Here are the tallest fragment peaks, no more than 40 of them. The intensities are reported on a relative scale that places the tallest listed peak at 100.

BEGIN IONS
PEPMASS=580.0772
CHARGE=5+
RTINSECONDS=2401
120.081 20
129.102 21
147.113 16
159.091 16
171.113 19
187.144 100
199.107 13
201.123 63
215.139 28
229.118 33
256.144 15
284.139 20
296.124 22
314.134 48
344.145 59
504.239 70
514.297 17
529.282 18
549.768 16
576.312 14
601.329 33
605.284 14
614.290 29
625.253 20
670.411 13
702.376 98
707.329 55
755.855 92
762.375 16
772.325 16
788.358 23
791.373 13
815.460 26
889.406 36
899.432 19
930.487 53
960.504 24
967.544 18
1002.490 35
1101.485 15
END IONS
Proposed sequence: TIDNMGKEIPTDAPWEAQHADKWDK (prob. 99%)
Mods: none
Chemical formula: C127H190N34O42S
Calculated mass: 2895.3498 Da
Mass error: -0.0 ppm
Backbone bonds with an ion: 12 of 24
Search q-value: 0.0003
Protein's organism: Homo sapiens
Observed mass: 2895.350 Da
Order not shown by the fragments: T1-I2, D3-E8, P10-D12, A17-Q18, A20-D21, K22-D24
Interpreted peaks:
mz,ion
147.11,y(1)
576.31,y(4)
762.38,y(6)
899.43,y(7)
549.77,y(9)²⁺
614.29,y(10)²⁺
707.33,y(11)²⁺
755.86,y(12)²⁺
504.24,y(12)³⁺
791.37,y(13)²⁺
215.14,b(2)
889.41,b(8)
1002.49,b(9)
129.10,y(1)-H2O
605.28,y(10)-H2O²⁺
187.14,a(2)
171.11,internal-PT-CO
199.11,internal-PT
201.12,internal-ID-CO
229.12,internal-ID
256.14,internal-PW-CO
284.14,internal-PW
296.12,internal-PTD-H2O
314.13,internal-PTD
159.09,immonium W

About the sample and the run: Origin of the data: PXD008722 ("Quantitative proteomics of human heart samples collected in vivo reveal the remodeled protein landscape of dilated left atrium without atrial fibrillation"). Organism: Homo sapiens. The sample: material: right atrium biopsy; clinical group: mitral valve regurgitation; fraction: 8. The protease used was trypsin. Instrument: Q Exactive; fragmentation: HCD.